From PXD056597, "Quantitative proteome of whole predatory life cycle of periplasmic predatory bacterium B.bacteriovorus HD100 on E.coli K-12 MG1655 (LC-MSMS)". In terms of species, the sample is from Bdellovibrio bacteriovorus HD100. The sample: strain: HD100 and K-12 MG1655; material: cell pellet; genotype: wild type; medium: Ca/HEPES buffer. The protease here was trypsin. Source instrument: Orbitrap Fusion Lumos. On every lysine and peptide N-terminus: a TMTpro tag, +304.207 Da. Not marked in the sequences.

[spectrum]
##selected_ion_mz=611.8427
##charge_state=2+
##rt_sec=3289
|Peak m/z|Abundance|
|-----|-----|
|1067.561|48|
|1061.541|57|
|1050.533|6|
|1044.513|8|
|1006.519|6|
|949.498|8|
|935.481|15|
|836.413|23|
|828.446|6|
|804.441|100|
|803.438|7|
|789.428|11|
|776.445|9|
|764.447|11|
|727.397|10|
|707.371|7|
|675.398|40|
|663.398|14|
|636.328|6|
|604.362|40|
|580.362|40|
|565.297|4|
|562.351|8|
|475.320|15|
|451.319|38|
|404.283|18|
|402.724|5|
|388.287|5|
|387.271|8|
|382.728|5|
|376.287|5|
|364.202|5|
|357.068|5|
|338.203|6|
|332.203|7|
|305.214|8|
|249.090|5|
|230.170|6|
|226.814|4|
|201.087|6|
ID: EMAAEIVR, probability 0.90
Mods: only the fixed ones
Formula: C46[13C]7H92N12[15N]2O16S
Calculated mass: 1221.6712 Da
Backbone bonds with an ion: 6 of 7
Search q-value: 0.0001
Measured neutral mass: 1221.671 Da
Identified fragments:
m/z 387.271: y3
m/z 789.428: y7
m/z 565.297: b2
m/z 636.328: b3
m/z 707.371: b4
m/z 836.413: b5
m/z 949.498: b6
m/z 305.214: tag ion
Probably co-isolated: VAEAEMATM(ox)EK [z=3] - y1 451.319, b2 475.320, y2 580.362, b3 604.362, b4 675.398, y3 727.397, b5 804.441, y4 828.446, b6 935.481, b7 1006.519